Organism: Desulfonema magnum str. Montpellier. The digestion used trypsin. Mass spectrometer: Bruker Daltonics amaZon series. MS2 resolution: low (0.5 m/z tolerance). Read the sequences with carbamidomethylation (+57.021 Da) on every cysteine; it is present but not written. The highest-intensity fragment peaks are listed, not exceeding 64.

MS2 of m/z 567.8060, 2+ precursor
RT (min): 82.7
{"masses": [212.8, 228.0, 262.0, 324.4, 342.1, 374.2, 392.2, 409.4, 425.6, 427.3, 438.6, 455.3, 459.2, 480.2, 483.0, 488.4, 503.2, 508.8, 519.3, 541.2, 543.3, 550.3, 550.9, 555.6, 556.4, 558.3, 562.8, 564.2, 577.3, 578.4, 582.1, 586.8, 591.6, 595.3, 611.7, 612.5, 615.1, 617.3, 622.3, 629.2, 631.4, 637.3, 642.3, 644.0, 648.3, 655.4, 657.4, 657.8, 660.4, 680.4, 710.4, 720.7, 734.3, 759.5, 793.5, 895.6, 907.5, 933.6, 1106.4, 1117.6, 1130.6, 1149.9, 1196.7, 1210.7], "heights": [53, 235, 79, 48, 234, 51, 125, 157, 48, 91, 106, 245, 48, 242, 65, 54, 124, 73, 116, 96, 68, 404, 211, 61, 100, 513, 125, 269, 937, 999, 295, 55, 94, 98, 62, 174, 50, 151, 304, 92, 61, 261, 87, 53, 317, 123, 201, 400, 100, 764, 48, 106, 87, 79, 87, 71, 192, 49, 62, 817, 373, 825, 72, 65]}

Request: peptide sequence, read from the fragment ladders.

Taking the precursor at m/z 567.8060 with its charge of 2+, we get a neutral mass of 1133.597 Da.

y ladder, starting at 19.018 for water plus a proton, read from the C-terminus:
y2 262.0: +243.0 = a mass that would fit D + K/Q, or E + N, or G + W, or R + S
y3 409.4: +147.4 = F
y4 480.2: +70.8 = A
y6 680.4: +200.2 = a mass that would fit A + E, or L/I + S, or T + V
y7 793.5: +113.1 = L/I
y8 907.5: +114.0 = N
Taking the last y ion from MH+ leaves 227.1 = a mass that would fit A + R, or K/Q + V, or L/I + N

b ions in order from the N-terminus, measured from a proton (1.007):
b2 228.0: +227.0 = a mass that would fit A + R, or K/Q + V, or L/I + N
b3 342.1: +114.1 = N
b4 455.3: +113.2 = L/I
b5 556.4: +101.1 = T
b6 655.4: +99.0 = V

Together the steps give {227.0}NLTVAF{243.0}, with each open stretch written as its mass. L is written for L/I.

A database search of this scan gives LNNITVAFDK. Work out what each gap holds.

227.0 = LN (calculated 227.127)
243.0 = DK (calculated 243.122)
Its calculated mass is 1133.608 Da, and the precursor gives 1133.597.

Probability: 99%
Peaks accounted for:
- 680.4: y(6)
- 558.3: precursor-H2O++
- 637.3: b(6)-H2O
- 455.3: b(4)
- 480.2: y(4)
- 228.0: b(2)
- 342.1: b(3)
- 907.5: y(8)
- 409.4: y(3)
- 392.2: y(3)-NH3
- 655.4: b(6)
- 556.4: b(5)
- 427.3: a(4)
- 793.5: y(7)
- 262.0: y(2)